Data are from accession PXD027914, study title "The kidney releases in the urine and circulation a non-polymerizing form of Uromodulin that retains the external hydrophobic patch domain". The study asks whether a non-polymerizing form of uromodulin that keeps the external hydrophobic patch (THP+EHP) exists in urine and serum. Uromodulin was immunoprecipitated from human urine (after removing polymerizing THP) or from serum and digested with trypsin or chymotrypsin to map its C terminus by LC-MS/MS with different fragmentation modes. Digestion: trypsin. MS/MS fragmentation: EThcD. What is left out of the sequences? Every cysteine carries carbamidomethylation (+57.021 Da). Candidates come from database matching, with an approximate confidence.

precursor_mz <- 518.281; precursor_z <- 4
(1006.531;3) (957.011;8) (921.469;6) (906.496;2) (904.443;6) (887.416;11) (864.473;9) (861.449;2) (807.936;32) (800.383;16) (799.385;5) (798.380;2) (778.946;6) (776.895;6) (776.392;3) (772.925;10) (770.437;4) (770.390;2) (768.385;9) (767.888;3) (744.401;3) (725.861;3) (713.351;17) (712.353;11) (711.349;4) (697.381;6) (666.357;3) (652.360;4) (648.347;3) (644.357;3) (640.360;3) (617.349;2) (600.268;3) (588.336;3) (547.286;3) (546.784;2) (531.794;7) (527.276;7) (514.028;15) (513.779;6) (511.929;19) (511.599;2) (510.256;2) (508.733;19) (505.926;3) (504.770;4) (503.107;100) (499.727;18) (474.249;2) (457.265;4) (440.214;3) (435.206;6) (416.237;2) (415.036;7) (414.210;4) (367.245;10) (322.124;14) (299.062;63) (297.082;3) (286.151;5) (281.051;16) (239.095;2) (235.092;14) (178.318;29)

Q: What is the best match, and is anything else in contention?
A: VLHCLGSGALVQPHQLQGR
Estimated confidence: 0.99
Other contenders: -

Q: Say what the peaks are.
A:
  531.79 y9²⁺
  588.34 y10²⁺ +L
  416.24 y11³⁺ +A
  652.36 y12²⁺ +G
  457.27 z4
  474.25 z8²⁺
  644.36 z12²⁺
  772.93 z15²⁺ +LGS
  921.47 z17²⁺ +HC
  504.77 b10²⁺
  367.25 c3 +VLH
  527.28 c4 +C
  640.36 c5 +L
  697.38 c6 +G
  807.94 c15²⁺
  864.47 c16²⁺ +L
  957.01 c18²⁺ +QG
  513.78 prec-H2O⁴⁺
  514.03 prec-NH3⁴⁺
Probable co-eluting peptide: HTMDLLSSE (2+), giving y2 235.09, y3 322.12, y4 435.21, b6 711.35, b7 798.38